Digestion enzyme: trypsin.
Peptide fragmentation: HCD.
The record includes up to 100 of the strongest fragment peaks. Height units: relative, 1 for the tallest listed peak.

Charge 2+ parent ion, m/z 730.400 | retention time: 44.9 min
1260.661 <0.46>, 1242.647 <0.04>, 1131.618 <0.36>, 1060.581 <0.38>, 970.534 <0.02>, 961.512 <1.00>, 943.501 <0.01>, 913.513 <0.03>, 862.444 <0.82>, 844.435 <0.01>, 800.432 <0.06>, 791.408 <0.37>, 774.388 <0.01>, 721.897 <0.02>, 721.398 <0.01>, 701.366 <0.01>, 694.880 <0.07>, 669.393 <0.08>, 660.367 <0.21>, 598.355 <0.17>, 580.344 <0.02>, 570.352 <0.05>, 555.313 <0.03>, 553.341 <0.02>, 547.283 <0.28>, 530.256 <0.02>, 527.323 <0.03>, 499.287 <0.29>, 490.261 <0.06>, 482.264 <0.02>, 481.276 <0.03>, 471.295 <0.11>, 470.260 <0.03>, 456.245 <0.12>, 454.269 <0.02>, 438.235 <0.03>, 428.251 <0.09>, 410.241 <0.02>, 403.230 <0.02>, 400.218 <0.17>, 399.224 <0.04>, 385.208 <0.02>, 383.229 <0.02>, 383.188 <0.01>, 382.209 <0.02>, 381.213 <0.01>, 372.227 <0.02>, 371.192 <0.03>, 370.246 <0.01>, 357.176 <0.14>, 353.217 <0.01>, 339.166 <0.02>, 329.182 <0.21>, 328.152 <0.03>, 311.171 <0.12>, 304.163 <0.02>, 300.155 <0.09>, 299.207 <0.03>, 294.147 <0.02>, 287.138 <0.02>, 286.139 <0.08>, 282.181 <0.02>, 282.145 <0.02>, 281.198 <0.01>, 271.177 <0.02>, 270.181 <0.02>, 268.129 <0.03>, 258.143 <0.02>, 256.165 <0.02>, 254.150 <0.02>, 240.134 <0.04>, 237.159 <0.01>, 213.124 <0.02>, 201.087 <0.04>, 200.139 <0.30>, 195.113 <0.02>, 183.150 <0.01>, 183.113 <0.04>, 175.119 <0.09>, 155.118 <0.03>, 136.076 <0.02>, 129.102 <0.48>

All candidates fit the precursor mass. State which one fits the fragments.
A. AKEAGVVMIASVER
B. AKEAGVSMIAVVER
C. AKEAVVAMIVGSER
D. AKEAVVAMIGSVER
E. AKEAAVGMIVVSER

Option D. Matches (b and y ions) = 12 for A, 11 for B, 19 for C, 22 for D and 11 for E.

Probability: 99%
Fragment matches: y1 = 175.119, b2-NH3 = 183.113, b2 = 200.139, int(EA) = 201.087, int(KE-H2O) = 240.134, int(KE) = 258.143, int(AVV) = 270.181, int(EAV-H2O) = 282.145, y2-NH3 = 287.138, int(EAV) = 300.155, y2 = 304.163, b3-H2O = 311.171, b3 = 329.182, a4 = 372.227, b4-H2O = 382.209, b4-NH3 = 383.188, int(EAVV) = 399.224, b4 = 400.218, y3 = 403.230, int(KEAV) = 428.251, a5 = 471.295, b5-H2O = 481.276, b5-NH3 = 482.264, y4 = 490.261, b5 = 499.287, y5-NH3 = 530.256, y5 = 547.283, b6-H2O = 580.344, b6 = 598.355, y6 = 660.367, b7 = 669.393, y13²⁺ = 694.880, p-H2O²⁺ = 721.398, p-H2O²⁺ isotope = 721.897, y7-NH3 = 774.388, y7 = 791.408, b8 = 800.432, y8-H2O = 844.435, y8 = 862.444, b9 = 913.513, y9-H2O = 943.501, y9 = 961.512, b10 = 970.534, y10 = 1060.581, y11 = 1131.618, y12-H2O = 1242.647, y12 = 1260.661